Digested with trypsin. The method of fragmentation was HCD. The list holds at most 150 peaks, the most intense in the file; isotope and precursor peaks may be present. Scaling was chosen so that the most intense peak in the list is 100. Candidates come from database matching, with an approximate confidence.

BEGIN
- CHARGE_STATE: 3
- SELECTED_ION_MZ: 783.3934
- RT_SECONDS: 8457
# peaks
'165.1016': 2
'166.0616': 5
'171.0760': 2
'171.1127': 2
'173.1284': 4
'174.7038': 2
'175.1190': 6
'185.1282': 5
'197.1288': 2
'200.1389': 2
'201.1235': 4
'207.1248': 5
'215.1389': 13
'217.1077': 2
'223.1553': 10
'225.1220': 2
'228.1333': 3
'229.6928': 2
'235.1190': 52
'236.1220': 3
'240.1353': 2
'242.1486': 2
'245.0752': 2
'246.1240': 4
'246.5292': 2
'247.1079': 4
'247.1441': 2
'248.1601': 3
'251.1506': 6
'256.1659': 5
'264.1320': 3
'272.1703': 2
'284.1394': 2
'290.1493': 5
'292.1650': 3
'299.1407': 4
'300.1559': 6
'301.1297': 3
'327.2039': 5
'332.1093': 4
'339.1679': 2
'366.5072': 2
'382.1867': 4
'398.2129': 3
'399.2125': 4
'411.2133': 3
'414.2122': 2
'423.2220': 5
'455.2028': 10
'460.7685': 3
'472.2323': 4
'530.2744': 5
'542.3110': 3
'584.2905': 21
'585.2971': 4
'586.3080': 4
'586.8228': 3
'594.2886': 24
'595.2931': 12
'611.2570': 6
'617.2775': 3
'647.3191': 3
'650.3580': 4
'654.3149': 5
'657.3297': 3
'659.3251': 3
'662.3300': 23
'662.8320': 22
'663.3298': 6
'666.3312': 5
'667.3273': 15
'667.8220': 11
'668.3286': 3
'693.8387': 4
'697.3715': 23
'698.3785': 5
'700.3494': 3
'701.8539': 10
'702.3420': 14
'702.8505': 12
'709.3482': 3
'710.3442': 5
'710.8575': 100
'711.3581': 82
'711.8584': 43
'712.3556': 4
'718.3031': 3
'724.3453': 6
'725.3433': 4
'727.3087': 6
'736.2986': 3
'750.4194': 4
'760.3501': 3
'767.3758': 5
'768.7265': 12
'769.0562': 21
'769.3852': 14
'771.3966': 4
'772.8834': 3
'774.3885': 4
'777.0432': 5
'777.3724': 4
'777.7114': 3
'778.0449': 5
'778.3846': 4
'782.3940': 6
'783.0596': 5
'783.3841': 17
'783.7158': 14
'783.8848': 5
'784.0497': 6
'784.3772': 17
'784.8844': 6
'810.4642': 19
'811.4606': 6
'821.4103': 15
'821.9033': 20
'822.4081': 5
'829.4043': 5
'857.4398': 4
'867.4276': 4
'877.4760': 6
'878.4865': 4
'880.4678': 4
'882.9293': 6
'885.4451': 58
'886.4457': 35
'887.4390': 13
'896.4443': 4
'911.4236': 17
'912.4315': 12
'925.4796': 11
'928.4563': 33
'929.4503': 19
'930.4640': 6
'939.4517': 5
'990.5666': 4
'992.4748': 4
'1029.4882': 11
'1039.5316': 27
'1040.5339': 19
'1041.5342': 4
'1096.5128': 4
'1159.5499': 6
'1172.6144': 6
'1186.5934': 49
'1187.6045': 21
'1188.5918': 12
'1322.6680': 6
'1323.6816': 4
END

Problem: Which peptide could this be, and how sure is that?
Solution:
1. [+43.0058]-KYHIDLDPHFNDILGQHSR, 99%

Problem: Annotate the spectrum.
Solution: LG internal (171.1127), y1+ (175.1190), PH-CO internal (207.1248), HI-CO internal (223.1553), PH internal (235.1190), PH internal iso1 (236.1220), HI internal (251.1506), y5-NH3++ (284.1394), YH internal (301.1297), y3-NH3+ (382.1867), b6-H2O++ (398.2129), y3+ (399.2125), YHI internal (414.2122), b3-NH3+ (455.2028), b3+ (472.2323), y5+ (584.2905), y5+ iso1 (585.2971), PHFND internal (611.2570), y11++ (662.3300), y11++ iso1 (662.8320), y11++ iso2 (663.3298), y6+ (697.3715), y6+ iso1 (698.3785), b5+ (700.3494), y12-H2O++ (701.8539), y12-NH3++ (702.3420), y12++ (710.8575), y12++ iso1 (711.3581), y12++ iso2 (711.8584), y12++ iso3 (712.3556), PHFNDI internal (724.3453), PHFNDI internal iso1 (725.3433), precursor+++ (783.3841), precursor+++ iso1 (783.7158), precursor+++ iso2 (784.0497), y7+ (810.4642), y7+ iso1 (811.4606), b14++ (882.9293), b7-NH3+ (911.4236), b7-NH3+ iso1 (912.4315), y8+ (925.4796), b7+ (928.4563), y9+ (1039.5316), y9+ iso1 (1040.5339), y9+ iso2 (1041.5342), y10+ (1186.5934), y10+ iso1 (1187.6045)

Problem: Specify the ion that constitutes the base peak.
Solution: Peak m/z 710.8575 -> y12++: the last 12 residues (PHFNDILGQHSR), charge 2+.

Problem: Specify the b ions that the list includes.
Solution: b3, b5, b7 and b14.

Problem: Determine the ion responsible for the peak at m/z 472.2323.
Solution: The peak at m/z 472.2323 belongs to b3+, i.e. the first 3 residues (KYH), charge 1+.

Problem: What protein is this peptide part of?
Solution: Casein kinase II subunit alpha' (CSNK2A2, P19784), residues 261 to 279.